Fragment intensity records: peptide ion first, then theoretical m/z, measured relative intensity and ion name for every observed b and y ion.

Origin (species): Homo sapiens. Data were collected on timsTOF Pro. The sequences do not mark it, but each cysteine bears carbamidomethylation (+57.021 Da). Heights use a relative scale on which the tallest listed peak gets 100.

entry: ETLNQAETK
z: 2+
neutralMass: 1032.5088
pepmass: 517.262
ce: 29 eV
peaks:
  248.160: 52  # y2
  448.240: 100  # y4
  576.299: 89  # y5
  586.283: 81  # b5
  657.320: 62  # b6
  690.342: 81  # y6
  786.363: 31  # b7
  803.426: 79  # y7
  887.411: 59  # b8
  904.473: 92  # y8

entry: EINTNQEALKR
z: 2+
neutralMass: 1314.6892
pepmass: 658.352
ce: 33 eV
peaks:
  416.298: 100  # y3
  616.378: 36  # y5
  700.326: 40  # b6
  744.436: 30  # y6
  858.479: 33  # y7
  959.527: 46  # y8
  1073.570: 28  # y9

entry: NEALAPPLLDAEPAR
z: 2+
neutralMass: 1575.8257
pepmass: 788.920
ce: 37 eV
peaks:
  244.093: 60  # b2
  315.130: 100  # b3
  428.214: 53  # b4
  499.251: 92  # b5
  543.289: 65  # y5
  658.315: 82  # y6
  981.536: 41  # y9
  1078.589: 74  # y10
  1105.589: 58  # b11
  1149.626: 32  # y11
  1262.710: 30  # y12

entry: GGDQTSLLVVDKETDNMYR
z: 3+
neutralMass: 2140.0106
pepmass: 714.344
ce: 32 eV
peaks:
  338.182: 37  # y2
  358.136: 59  # b4
  459.183: 62  # b5
  528.743: 49  # y8 2+
  583.266: 58  # y4
  586.256: 70  # y9 2+
  635.790: 100  # y10 2+
  659.299: 5  # b7
  741.867: 80  # y12 2+
  798.409: 61  # y13 2+
  799.340: 49  # y6
  841.925: 64  # y14 2+
  871.452: 38  # b9
  892.448: 56  # y15 2+
  928.383: 29  # y7
  956.478: 83  # y16 2+
  1013.991: 75  # y17 2+
  1056.478: 29  # y8
  1171.505: 27  # y9
  1270.573: 6  # y10